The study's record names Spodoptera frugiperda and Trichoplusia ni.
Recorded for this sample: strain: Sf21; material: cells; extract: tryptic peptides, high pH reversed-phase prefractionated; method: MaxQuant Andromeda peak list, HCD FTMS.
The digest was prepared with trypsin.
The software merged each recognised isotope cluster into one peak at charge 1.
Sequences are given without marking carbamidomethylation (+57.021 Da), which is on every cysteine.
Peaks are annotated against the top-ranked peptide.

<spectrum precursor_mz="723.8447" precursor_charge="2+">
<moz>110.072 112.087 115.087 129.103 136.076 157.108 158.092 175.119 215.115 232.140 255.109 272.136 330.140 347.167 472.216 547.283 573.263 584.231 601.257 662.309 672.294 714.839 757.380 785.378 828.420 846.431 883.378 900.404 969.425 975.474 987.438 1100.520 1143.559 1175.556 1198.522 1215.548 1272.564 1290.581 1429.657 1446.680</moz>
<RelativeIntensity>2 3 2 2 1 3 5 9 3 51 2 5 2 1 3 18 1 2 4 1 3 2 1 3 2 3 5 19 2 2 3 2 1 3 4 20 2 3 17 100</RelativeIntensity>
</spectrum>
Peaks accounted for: 175.119: y1 +R, 232.140: y2 +G, 347.167: y3 +D, 547.283: y5 +SL, 662.309: y6 +D, 846.431: y8 +AL, 975.474: y9 +E, 1175.556: y11 +AE, 1290.581: y12 +D, 272.136: b2 +RD, 472.216: b4 +AE, 601.257: b5 +E, 672.294: b6 +A, 785.378: b7 +L, 900.404: b8 +D, 987.438: b9 +S, 1100.520: b10 +L, 1215.548: b11 +D, 1272.564: b12 +G, 157.108: y1-18, 158.092: y1-17, 215.115: y2-17, 330.140: y3-17, 757.380: y7-18, 828.420: y8-18, 255.109: b2-17, 584.231: b5-17, 883.378: b8-17, 969.425: b9-18, 1198.522: b11-17, 573.263: a5, 714.839: parent-18^2, 1446.680: parent, 112.087: imm(R-17)
Peptide matches:
1. RDAEEALDSLDGR (confidence 0.99)
PTMs: none | Calculated monoisotopic mass: 1445.6746 Da | Precursor error: +0.1 ppm | Cleavages seen: 11 of 12 | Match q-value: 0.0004 | Neutral mass: 1445.675 Da | Order not shown by the fragments: A3-E4